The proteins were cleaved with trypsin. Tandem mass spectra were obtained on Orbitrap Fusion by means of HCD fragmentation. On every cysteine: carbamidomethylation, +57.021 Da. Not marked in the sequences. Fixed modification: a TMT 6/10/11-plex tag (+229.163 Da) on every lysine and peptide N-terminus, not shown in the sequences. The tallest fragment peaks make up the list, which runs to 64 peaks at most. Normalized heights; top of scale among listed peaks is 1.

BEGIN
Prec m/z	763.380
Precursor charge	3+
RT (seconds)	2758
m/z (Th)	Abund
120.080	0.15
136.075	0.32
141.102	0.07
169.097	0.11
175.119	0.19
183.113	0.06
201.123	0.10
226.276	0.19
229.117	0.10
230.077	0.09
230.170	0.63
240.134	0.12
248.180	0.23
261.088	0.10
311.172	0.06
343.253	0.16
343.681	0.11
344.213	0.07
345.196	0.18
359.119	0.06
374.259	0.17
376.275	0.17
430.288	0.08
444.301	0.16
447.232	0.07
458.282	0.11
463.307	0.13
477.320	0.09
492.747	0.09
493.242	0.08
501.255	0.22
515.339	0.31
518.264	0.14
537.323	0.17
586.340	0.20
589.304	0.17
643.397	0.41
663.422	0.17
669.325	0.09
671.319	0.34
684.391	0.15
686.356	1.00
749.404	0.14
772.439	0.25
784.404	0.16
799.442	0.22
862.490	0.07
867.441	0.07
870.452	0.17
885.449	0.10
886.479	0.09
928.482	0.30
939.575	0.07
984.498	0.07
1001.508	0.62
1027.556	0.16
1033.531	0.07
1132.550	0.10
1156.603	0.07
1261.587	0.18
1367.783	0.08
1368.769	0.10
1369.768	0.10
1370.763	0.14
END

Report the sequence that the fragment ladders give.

The precursor ion (m/z 763.380, charge 3+) has a neutral mass of 2287.118 Da.

y ladder, read from the C-terminal end, beginning with water plus a proton (19.018):
y1 175.119: +156.101 = R
y? 447.232: +272.113 = a gap that this step does not resolve
y? 518.264: +71.032 = A
y? 589.304: +71.040 = A
y? 686.356: +97.052 = P
y? 799.442: +113.086 = L/I
y? 928.482: +129.040 = E
y? 1027.556: +99.074 = V
y? 1156.603: +129.047 = E
From: last y ion; to: whole peptide (MH+); difference: 1131.52 = a gap that this step does not resolve

Beginning at a proton (1.007), read the b ions from the N-terminus:
b1 343.253: +342.246 = L/I with the terminal +229.16
b2 444.301: +101.048 = T
b3 515.339: +71.038 = A
b4 643.397: +128.058 = Q
b5 772.439: +129.042 = E
b6 886.479: +114.040 = N
b7 1001.508: +115.029 = D
b8 1132.550: +131.042 = M
b9 1261.587: +129.037 = E

These singly charged ions give only part of the sequence: LTAQENDMEVELPAA[272.113 Da]R. L is written for L/I.

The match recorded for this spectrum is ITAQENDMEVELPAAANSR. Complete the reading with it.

272.113 Da is ANS, whose residues add up to 272.112.
The peptide's calculated mass is 2287.132 Da.

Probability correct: 0.90
Peak annotations: 141.102 = internal PA-CO; 169.097 = internal PA; 175.119 = y1; 201.123 = internal EV-CO; 229.117 = internal EV; 230.077 = internal ND; 230.170 = cleaved tag; 240.134 = internal PAA; 261.088 = internal ME; 311.172 = internal PAAA; 343.253 = b1; 343.681 = y7++; 359.119 = internal END; 444.301 = b2; 447.232 = y4; 515.339 = b3; 518.264 = y5; 589.304 = y6; 643.397 = b4; 669.325 = y7-NH3; 686.356 = y7; 772.439 = b5; 799.442 = y8; 886.479 = b6; 928.482 = y9; 1001.508 = b7; 1027.556 = y10; 1132.550 = b8; 1156.603 = y11; 1261.587 = b9